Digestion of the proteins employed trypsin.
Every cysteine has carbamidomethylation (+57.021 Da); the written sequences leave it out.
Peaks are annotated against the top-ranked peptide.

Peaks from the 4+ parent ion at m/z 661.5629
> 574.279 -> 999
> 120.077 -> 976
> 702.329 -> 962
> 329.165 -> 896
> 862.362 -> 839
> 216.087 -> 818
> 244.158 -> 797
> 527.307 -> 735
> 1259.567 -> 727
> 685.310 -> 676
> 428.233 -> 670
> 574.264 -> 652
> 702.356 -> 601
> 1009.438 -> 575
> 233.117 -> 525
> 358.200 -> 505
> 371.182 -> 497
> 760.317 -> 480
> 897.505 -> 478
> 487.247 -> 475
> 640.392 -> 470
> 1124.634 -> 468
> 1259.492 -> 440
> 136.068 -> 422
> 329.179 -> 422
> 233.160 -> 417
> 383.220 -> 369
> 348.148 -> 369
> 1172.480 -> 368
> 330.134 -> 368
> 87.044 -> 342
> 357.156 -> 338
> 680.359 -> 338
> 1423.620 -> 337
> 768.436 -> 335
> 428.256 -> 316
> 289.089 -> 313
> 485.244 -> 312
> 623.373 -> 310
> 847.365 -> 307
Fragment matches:
ion	m/z
y3 +NPK	358.200
y4 +E	487.247
y5 +S	574.279
y6 +Q	702.329
y7 +C	862.362
y8 +F	1009.438
y9 +Y	1172.480
y12++ +PYS	760.317
b3 +TNL	329.179
b4 +V	428.256
b5 +V	527.307
b6 +L	640.392
b8 +QE	897.505
b10 +LN	1124.634
y6-NH3	685.310
b6-NH3	623.373
imm(F)	120.077
Top candidate: TNLVVLQELNPYSYFCQSENPK (probable, 90%)
Calculated monoisotopic mass: 2642.2687 Da | Error: -17.4 ppm | Explained intensity: 47% | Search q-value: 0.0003 | Order not fixed by the main ion series: T1-L3, Q7-E8, L9-N10, P11-S13, N20-K22